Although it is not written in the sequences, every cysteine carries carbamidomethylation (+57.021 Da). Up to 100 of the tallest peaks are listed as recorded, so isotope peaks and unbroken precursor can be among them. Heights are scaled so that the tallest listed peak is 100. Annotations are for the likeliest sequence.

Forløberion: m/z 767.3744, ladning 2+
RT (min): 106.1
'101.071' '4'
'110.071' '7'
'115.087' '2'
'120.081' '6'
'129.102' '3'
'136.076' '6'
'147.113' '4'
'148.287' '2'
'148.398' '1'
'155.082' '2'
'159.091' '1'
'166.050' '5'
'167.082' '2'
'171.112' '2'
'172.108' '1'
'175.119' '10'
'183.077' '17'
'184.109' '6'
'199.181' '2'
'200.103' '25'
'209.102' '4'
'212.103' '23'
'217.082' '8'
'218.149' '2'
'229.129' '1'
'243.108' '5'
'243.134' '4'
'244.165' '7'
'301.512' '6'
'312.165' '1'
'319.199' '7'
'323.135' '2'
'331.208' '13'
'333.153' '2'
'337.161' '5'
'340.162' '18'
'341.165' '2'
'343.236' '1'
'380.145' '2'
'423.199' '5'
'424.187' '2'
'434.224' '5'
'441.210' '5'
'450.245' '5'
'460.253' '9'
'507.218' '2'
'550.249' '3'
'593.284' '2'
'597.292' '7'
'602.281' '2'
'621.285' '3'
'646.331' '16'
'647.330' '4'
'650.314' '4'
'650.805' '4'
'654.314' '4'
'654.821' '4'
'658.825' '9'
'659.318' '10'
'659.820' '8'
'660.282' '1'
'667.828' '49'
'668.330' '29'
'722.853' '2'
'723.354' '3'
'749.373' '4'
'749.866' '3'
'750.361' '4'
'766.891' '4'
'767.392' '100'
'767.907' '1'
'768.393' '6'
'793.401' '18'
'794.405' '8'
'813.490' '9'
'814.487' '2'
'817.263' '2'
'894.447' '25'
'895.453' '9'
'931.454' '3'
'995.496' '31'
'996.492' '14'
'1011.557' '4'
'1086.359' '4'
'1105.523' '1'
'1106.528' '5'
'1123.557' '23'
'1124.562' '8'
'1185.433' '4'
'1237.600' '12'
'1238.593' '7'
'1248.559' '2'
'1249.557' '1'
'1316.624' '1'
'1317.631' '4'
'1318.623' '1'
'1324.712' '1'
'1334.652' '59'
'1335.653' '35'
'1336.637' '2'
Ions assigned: 101.07 is Imm-Q | 120.08 is Imm-F | 159.09 is Imm-W | 172.11 is a2 | 175.12 is y1 | 183.08 is b2-NH3 | 184.11 is internal-PN-CO | 200.10 is b2 | 212.10 is internal-PN | 243.11 is internal-NQ | 331.21 is y3 | 340.16 is internal-QPN | 341.17 is internal-QPN iso1 | 441.21 is internal-PNQT | 460.25 is y4 | 646.33 is y5 | 647.33 is y5 iso1 | 658.83 is y11-H2O(2+) | 659.32 is y11-NH3(2+) | 659.82 is y11-NH3(2+) iso1 | 667.83 is y11(2+) | 668.33 is y11(2+) iso1 | 722.85 is y12-H2O(2+) | 793.40 is y6 | 794.41 is y6 iso1 | 894.45 is y7 | 895.45 is y7 iso1 | 995.50 is y8 | 996.49 is y8 iso1 | 1106.53 is y9-NH3 | 1123.56 is y9 | 1124.56 is y9 iso1 | 1237.60 is y10 | 1238.59 is y10 iso1 | 1317.63 is y11-NH3 | 1334.65 is y11 | 1335.65 is y11 iso1
Potential peptides: {"AQPNQTTFWEGVR": "99%"}
PTMs: none | Formula: C68H100N20O21 | Intensity explained: 63% | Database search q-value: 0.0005

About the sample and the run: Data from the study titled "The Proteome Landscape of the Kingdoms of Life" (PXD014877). Sample details: organism: Gallus gallus; fraction: high-pH fraction 7. Enzyme used for proteolysis: trypsin. Instrument: Q Exactive, HCD.